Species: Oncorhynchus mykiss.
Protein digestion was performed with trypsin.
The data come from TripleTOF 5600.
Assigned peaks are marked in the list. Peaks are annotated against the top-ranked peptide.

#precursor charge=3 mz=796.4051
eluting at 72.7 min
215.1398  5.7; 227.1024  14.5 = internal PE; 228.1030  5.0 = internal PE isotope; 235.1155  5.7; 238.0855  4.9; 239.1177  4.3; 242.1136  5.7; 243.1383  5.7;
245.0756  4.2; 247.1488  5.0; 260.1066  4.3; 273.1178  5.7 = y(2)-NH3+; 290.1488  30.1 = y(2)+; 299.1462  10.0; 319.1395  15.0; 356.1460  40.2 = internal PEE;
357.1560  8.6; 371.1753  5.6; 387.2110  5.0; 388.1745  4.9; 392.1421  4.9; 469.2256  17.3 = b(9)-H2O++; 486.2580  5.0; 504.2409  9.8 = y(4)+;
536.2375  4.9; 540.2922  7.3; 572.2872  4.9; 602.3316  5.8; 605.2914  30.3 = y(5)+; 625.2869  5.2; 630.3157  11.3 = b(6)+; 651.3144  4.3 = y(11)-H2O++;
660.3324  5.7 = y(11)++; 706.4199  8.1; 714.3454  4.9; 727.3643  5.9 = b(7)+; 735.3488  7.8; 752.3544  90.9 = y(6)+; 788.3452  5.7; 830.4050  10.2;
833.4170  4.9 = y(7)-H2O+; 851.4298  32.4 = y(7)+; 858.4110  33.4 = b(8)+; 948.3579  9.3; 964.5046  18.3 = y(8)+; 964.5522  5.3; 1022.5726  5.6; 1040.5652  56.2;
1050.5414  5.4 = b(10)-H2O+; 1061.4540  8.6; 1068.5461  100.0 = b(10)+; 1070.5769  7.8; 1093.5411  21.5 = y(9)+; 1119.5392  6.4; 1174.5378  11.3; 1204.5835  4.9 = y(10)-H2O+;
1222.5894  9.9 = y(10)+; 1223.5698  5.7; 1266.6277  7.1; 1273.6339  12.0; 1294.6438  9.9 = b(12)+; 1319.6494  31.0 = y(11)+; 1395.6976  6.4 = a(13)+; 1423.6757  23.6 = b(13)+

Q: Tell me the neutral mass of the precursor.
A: (m/z − 1.00728) × 3 = 2386.193 Da.

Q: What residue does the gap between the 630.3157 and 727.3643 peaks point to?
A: The spacing of 97.0486 matches proline (P), whose residue mass is 97.0528.

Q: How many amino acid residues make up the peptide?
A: Its length is 21 residues.

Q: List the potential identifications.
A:
  GSETVRPMPLPEELVFTVDDR: 0.99